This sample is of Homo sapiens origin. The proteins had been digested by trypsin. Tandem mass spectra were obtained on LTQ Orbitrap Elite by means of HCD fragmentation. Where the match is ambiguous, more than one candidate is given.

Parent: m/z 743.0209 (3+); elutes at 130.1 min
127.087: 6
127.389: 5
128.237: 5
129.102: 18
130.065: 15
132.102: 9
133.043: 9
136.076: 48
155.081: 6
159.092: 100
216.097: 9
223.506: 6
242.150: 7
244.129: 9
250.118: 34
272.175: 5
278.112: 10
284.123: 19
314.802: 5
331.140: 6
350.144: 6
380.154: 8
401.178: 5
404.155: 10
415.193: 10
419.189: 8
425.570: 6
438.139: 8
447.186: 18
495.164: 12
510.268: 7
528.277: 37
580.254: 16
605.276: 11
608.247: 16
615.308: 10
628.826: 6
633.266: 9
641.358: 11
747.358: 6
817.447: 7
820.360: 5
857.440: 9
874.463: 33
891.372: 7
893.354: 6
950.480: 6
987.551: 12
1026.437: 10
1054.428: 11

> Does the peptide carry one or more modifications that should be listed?
Yes: carbamidomethylation on C3.

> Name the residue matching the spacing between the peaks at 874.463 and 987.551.
The difference is 113.088, which corresponds to leucine or isoleucine (L/I), residue mass 113.084.

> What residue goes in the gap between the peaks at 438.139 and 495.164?
The gap comes to 57.025. The residue that fits is glycine (G), residue mass 57.021.

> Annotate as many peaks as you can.
- 159.092: imm. W
- 136.076: imm. Y
- 250.118: a2
- 874.463: y8
- 284.123: internal PGE
- 447.186: internal PGEY
- 608.247: b5
- 580.254: a5
- 987.551: y9
- 495.164: b4
- 1054.428: b9
- 278.112: b2
- 415.193: internal GNDK
- 1026.437: a9
- 216.097: internal SQ
- 244.129: internal DK
- 132.102: y1
- 857.440: y8-17
- 633.266: internal PGEYW
- 133.043: imm. C(cam)
- 438.139: b3
- 817.447: y7
- 242.150: y2-18
- 891.372: b8
- 155.081: internal PG
- 127.087: internal PG-28
- 331.140: internal C(+57.02)GL

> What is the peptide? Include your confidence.
NYC(+57.02)GLPGEYWLGNDKISQL, high

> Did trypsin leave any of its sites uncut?
1, located after K15.

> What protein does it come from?
Fibrinogen beta chain (FGB, P02675), residues 314 to 332.

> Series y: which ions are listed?
y1, y7, y8 and y9.